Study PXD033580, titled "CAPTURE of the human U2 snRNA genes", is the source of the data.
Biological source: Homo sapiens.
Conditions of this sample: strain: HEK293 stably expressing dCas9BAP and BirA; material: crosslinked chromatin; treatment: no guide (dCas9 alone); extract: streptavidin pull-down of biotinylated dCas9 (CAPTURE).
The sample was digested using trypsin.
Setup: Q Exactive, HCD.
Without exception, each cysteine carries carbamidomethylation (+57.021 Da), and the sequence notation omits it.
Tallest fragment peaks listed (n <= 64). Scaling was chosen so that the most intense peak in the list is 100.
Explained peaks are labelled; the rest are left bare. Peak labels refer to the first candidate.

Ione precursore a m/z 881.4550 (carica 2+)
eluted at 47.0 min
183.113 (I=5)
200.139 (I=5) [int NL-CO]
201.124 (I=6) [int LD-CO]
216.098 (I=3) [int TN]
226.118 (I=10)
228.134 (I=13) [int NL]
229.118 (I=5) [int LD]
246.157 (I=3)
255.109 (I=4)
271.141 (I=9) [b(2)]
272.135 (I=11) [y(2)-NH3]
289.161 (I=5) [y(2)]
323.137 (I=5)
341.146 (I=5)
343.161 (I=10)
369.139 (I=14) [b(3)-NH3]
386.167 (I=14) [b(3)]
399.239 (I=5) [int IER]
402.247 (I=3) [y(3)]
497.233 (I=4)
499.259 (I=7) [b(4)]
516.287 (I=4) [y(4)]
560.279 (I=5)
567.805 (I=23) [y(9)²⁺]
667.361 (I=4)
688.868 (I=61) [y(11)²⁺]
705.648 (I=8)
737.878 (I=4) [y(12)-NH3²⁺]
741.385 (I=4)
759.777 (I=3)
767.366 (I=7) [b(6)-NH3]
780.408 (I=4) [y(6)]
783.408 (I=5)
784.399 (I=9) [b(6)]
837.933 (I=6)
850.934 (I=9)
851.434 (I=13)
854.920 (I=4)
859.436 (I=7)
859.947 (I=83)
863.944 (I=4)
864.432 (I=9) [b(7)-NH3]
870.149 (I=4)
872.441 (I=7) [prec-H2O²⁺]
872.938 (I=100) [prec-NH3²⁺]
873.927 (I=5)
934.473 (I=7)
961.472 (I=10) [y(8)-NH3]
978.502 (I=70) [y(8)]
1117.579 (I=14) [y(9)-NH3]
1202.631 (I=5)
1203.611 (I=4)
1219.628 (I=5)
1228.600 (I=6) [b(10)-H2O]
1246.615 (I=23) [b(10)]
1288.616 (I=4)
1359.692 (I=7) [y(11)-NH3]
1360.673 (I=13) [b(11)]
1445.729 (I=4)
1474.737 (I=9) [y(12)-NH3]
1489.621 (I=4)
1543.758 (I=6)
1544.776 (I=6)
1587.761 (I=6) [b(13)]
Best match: [Carbamyl]-NLDIERPTYTNLNR
Est. probability: 85%
Modified residues: carbamylation on the N-terminus; Formula: C74H120N24O26; Theoretical neutral mass: 1760.8806 Da; Precursor error: +8.4 ppm; Backbone bonds with an ion: 10 of 13; Order not shown by the fragments: N1-L2, P7-T8, Y9-T10